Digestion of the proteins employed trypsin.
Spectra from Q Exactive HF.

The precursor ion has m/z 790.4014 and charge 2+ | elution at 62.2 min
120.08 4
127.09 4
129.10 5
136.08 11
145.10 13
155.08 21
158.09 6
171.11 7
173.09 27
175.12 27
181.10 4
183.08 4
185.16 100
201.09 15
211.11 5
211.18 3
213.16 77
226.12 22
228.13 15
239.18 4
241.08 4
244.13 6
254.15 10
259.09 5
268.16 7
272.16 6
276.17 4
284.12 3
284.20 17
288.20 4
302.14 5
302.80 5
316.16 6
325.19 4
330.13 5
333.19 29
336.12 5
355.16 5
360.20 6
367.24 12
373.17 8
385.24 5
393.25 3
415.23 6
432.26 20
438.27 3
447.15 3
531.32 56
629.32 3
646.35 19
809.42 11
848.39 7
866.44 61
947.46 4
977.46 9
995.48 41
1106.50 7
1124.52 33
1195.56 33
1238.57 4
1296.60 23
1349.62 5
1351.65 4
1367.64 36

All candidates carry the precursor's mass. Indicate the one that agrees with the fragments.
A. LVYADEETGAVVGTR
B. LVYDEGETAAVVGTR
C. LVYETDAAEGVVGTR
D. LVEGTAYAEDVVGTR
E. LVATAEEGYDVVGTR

Answer: E (LVATAEEGYDVVGTR). b and y ions that find a matching peak: 7 for A, 7 for B, 7 for C, 8 for D and 16 for E.

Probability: 0.99
Identified fragments:
- y1 +R, 175.12
- y2 +T, 276.17
- y3 +G, 333.19
- y4 +V, 432.26
- y5 +V, 531.32
- y6 +D, 646.35
- y7 +Y, 809.42
- y8 +G, 866.44
- y9 +E, 995.48
- y10 +E, 1124.52
- y11 +A, 1195.56
- y12 +T, 1296.60
- y13 +A, 1367.64
- b2 +LV, 213.16
- b3 +A, 284.20
- b4 +T, 385.24
- y1-NH3, 158.09
- y3-NH3, 316.16
- y4-NH3, 415.23
- y6-NH3, 629.32
- y9-H2O, 977.46
- y13-H2O, 1349.62
- b4-H2O, 367.24
- b5-H2O, 438.27
- a2, 185.16
- int AT-CO, 145.10
- int AT-H2O, 155.08
- int VA, 171.11
- int AT, 173.09
- int AE-H2O, 183.08
- int AE, 201.09
- int ATA-H2O, 226.12
- int EE-H2O, 241.08
- int ATA, 244.13
- int VAT-H2O, 254.15
- int EE, 259.09
- int VAT, 272.16
- int TAE-H2O, 284.12
- int TAE, 302.14
- int AEE, 330.13
- int GYD, 336.12
- int ATAE, 373.17
- imm Y, 136.08